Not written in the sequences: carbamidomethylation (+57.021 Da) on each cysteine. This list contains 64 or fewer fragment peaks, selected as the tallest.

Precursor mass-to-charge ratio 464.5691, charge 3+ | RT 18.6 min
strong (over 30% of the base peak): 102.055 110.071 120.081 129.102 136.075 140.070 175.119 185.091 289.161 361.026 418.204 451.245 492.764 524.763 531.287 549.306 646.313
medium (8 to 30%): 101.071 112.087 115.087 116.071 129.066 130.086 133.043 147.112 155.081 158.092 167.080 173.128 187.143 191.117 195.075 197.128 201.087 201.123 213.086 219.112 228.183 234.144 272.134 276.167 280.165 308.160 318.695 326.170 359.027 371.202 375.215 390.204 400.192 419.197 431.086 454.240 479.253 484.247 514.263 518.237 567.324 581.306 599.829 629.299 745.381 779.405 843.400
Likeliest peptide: ETLM(ox)RVDLENR (99%)
Modified residues: oxidation on M4
Molecular formula: C56H98N18O21S
Explained intensity: 48%
Cleavages seen: 9 of 10
Protein match: Lamin-B2 (LMNB2, Q03252)
Protein positions: 201-211
Organism: Homo sapiens
Neutral mass: 1390.685 Da
Marked peaks: 175.119 = y1 | 289.161 = y2 | 418.204 = y3 | 531.287 = y4 | 646.313 = y5 | 745.381 = y6 | 451.245 = y7++ | 524.763 = y8++ | 581.306 = y9++ | 158.092 = y1-NH3 | 272.134 = y2-NH3 | 400.192 = y3-H2O | 514.263 = y4-NH3 | 492.764 = y8-CH4SO++ | 549.306 = y9-CH4SO++ | 213.086 = b2-H2O | 326.170 = b3-H2O | 843.400 = b7-H2O | 102.055 = a1 | 371.202 = int. RVD | 518.237 = int. M(ox)RVD | 112.087 = immonium R-NH3

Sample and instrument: The biological material was derived from Homo sapiens. Experimental condition: material: peripheral blood mononuclear cells; treatment: inflammatory stimulation; extract: nuclear proteins; method: Q Exactive LC-MS/MS. Proteolytic enzyme: trypsin. Fragmentation method: HCD.